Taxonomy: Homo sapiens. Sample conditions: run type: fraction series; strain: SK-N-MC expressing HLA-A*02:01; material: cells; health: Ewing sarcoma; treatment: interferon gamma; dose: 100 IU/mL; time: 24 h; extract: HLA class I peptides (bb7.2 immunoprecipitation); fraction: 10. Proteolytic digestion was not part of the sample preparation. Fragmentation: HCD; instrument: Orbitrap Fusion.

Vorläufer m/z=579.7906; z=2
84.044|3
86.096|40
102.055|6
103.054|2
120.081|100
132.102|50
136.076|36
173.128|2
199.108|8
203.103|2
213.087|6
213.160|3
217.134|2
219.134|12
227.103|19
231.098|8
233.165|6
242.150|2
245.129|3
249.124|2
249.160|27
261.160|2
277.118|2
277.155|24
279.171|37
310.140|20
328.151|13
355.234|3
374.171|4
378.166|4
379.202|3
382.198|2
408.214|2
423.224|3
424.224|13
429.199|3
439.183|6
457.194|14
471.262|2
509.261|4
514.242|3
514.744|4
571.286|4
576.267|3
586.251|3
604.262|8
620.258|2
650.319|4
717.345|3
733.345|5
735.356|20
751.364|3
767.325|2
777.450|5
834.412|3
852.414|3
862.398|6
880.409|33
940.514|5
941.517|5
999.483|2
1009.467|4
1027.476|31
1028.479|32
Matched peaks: 132.102 [y1] | 279.171 [y2] | 408.214 [y3] | 509.261 [y4] | 735.356 [y6] | 277.155 [b2] | 424.224 [b3] | 650.319 [b5] | 751.364 [b6] | 880.409 [b7] | 1027.476 [b8] | 261.160 [y2-18] | 717.345 [y6-18] | 862.398 [b7-18] | 1009.467 [b8-18] | 249.160 [a2] | 852.414 [a7] | 999.483 [a8] | 199.108 [int(PE-28)] | 203.103 [int(ET-28)] | 213.087 [int(ET-18)] | 217.134 [int(FP-28)] | 227.103 [int(PE)] | 231.098 [int(ET)] | 245.129 [int(FP)] | 249.124 [int(EF-28)] | 277.118 [int(EF)] | 310.140 [int(PET-18)] | 328.151 [int(PET)] | 374.171 [int(FPE)] | 378.166 [int(TEF)] | 457.194 [int(PETE)] | 604.262 [int(PETEF)] | 84.044 [imm E-18] | 86.096 [imm L/I] | 102.055 [imm E] | 120.081 [imm F] | 136.076 [imm Y] | 1028.479 [b8 iso1]
Peptide matches:
1. YLFPETEFI [very high, 99%]
Mods: none
Chemical formula: C58H79N9O16
Calculated mass: 1157.5645 Da
Precursor mass error: +1.9 ppm
Bond coverage: 6 of 8
Protein: T-box transcription factor TBX3 (TBX3, O15119)
Residues: 271-279
Protein's organism: Homo sapiens